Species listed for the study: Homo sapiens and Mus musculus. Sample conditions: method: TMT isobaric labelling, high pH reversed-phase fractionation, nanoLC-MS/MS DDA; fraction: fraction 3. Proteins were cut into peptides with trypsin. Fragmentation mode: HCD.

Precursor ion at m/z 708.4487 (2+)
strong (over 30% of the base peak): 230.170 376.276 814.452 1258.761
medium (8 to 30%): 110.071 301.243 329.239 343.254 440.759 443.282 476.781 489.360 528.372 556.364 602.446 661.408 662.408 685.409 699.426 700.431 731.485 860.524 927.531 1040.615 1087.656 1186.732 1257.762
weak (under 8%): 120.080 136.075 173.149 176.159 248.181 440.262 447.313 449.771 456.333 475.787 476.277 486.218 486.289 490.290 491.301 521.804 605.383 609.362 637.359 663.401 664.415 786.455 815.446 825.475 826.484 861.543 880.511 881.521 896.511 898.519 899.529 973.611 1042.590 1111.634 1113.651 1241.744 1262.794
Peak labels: 376.276 y_1 +K[TMT6plex]; 489.360 y_2 +L; 602.446 y_3 +L; 731.485 y_4 +E; 860.524 y_5 +E; 973.611 y_6 +I; 1087.656 y_7 +N; 329.239 b_1 +[TMT6plex]-V; 443.282 b_2 +N; 556.364 b_3 +I; 685.409 b_4 +E; 814.452 b_5 +E; 927.531 b_6 +L; 1040.615 b_7 +L; 301.243 a_1; 528.372 a_3; 786.455 a_5; 486.218 int NIEE; 230.170 tag ion
Putative peptide: [TMT6plex]-VNIEELLK[TMT6plex]
Chance of being right: 99%
Other candidates: none found
Modifications: a TMT 6/10/11-plex tag on the N-terminus and a TMT 6/10/11-plex tag on K8 | Chemical formula: C59[13C]8H116N12[15N]2O18 | Calculated monoisotopic mass: 1414.8801 Da | Precursor error: +1.9 ppm | Matched intensity: 54% | Backbone bonds with an ion: 7 of 7 | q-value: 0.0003 | From protein: Protein ELYS (Ahctf1, Q8CJF7) | Position in protein: 903-910 | Taxon: Mus musculus | Neutral mass: 1414.883 Da